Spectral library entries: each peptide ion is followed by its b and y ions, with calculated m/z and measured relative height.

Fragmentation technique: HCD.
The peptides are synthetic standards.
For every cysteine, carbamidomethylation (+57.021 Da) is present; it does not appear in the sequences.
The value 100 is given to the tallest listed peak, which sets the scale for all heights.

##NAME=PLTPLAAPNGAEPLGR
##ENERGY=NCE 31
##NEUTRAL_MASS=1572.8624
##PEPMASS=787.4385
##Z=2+
#m/z	int (%)	ion
175.119	18	y1
211.144	61	b2
312.192	45	b3
442.277	21	y4
455.741	9	y9++
491.259	5	y10++
522.329	3	b5
571.320	3	y5
593.366	7	b6
631.846	20	y13++
642.357	4	y6
664.403	4	b7
682.370	7	y14++
699.378	5	y7
813.421	5	y8
910.474	100	y9
981.511	44	y10
1052.548	34	y11
1165.632	13	y12
1262.685	75	y13
1363.733	9	y14
END

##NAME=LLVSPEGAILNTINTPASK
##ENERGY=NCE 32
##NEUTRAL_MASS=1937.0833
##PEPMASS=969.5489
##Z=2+
#m/z	int (%)	ion
147.113	3	y1
227.175	100	b2
234.145	17	y2
305.182	4	y3
326.244	22	b3
402.235	81	y4
413.276	16	b4
617.325	34	y6
696.393	3	b7
730.409	18	y7
763.415	45	y15++
767.430	8	b8
806.931	10	y16++
831.457	22	y8
880.514	8	b9
945.500	46	y9
1058.584	59	y10
1171.668	33	y11
1208.688	2	b12
1242.705	9	y12
1299.727	27	y13
1428.769	9	y14
1525.822	43	y15
1612.854	16	y16
1711.922	4	y17
END

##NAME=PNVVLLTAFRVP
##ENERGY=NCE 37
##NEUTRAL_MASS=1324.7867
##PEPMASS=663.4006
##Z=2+
#m/z	int (%)	ion
116.071	3	y1
212.103	100	b2
215.139	1	y2
311.171	75	b3
371.240	4	y3
410.240	18	b4
518.309	6	y4
523.324	4	b5
589.346	13	y5
690.393	31	y6
803.477	36	y7
916.561	50	y8
1015.630	32	y9
1114.698	13	y10
1228.741	8	y11
END

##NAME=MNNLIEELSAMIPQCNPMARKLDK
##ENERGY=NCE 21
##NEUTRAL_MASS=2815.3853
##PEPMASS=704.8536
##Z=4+
#m/z	int (%)	ion
147.113	1	y1
246.091	2	b2
473.218	2	b4
486.583	11	y12+++
524.278	3	y13+++
567.958	1	y14+++
586.302	3	b5
620.648	2	y16+++
658.342	2	y17+++
680.845	4	y11++
701.357	2	y18+++
715.344	3	b6
729.371	100	y12++
782.066	2	y20+++
785.913	13	y13++
844.387	9	b7
851.433	21	y14++
852.425	10	b22+++
886.952	12	y15++
895.789	2	y23+++
930.468	18	y16++
987.010	2	y17++
1115.540	6	b10
1246.581	7	b11
END

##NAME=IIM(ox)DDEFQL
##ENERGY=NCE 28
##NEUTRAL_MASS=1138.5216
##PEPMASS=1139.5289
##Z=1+
#m/z	int (%)	ion
227.175	14	b2
260.160	14	y2
374.211	64	b3
489.238	24	b4
604.265	59	b5
733.307	100	b6
880.376	57	b7
913.361	15	y7
1008.434	39	b8
END

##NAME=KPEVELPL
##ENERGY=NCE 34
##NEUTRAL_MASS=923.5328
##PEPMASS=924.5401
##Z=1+
#m/z	int (%)	ion
226.155	21	b2
229.155	15	y2
342.239	2	y3
355.198	17	b3
454.266	20	b4
583.309	37	b5
696.393	100	b6
793.445	4	b7
796.445	1	y7
END

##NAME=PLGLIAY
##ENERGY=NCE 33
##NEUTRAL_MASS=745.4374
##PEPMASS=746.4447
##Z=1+
#m/z	int (%)	ion
182.081	3	y1
211.144	18	b2
253.118	4	y2
268.166	75	b3
366.202	3	y3
381.250	100	b4
494.334	27	b5
565.371	13	b6
END

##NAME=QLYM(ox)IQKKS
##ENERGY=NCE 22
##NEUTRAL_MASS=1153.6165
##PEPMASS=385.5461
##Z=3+
#m/z	int (%)	ion
106.050	4	y1
234.145	3	y2
242.150	2	b2
245.653	1	y4++
302.195	10	y5++
362.240	3	y3
375.713	30	y6++
405.213	2	b3
457.244	100	y7++
490.298	4	y4
513.786	11	y8++
525.294	9	b8++
603.382	5	y5
750.418	1	y6
END

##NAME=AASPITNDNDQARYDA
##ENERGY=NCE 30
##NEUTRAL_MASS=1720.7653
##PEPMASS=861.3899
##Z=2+
#m/z	int (%)	ion
143.081	14	b2
205.082	2	y2
230.114	13	b3
327.166	7	b4
368.145	4	y3
440.250	9	b5
524.246	17	y4
595.283	15	y5
641.768	5	y11++
655.341	2	b7
698.310	2	y12++
723.342	22	y6
746.837	100	y13++
790.353	24	y14++
838.369	10	y7
952.412	23	y8
1067.439	21	y9
1181.482	38	y10
1282.529	78	y11
1354.635	2	b13
1395.614	12	y12
1492.666	14	y13
1579.698	2	y14
END

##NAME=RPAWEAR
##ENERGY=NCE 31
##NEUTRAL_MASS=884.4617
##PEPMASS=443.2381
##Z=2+
#m/z	int (%)	ion
175.119	100	y1
246.156	51	y2
254.161	8	b2
320.664	2	b5++
325.198	5	b3
356.182	1	b6++
365.188	22	y6++
375.199	4	y3
511.278	12	b4
561.278	13	y4
632.315	20	y5
640.320	48	b5
711.357	13	b6
729.368	73	y6
END

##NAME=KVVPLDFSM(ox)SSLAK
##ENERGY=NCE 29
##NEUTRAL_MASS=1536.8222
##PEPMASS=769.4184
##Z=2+
#m/z	int (%)	ion
147.113	7	y1
218.150	8	y2
228.171	9	b2
327.239	71	b3
331.234	2	y3
418.266	1	y4
505.298	3	y5
537.376	3	b5
606.302	28	y11++
655.837	21	y12++
739.365	5	y7
886.434	10	y8
1001.461	12	y9
1114.545	6	y10
1207.603	2	b11
1211.598	100	y11
1310.666	15	y12
1320.687	2	b12
1391.724	3	b13
1409.734	4	y13
END

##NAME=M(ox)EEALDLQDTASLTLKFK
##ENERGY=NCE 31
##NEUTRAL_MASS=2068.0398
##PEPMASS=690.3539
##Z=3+
#m/z	int (%)	ion
147.113	100	y1
277.085	60	b2
294.181	50	y2
406.128	60	b3
422.276	40	y3
477.165	40	b4
504.808	10	y9++
535.360	20	y4
590.249	20	b5
626.351	30	y11++
636.408	50	y5
682.893	20	y12++
705.276	90	b6
740.406	50	y13++
749.492	30	y6
796.948	30	y14++
818.360	10	b7
832.467	40	y15++
836.524	90	y7
896.988	50	y16++
961.509	10	y17++
1008.609	40	y9
1123.636	70	y10
1251.694	30	y11
END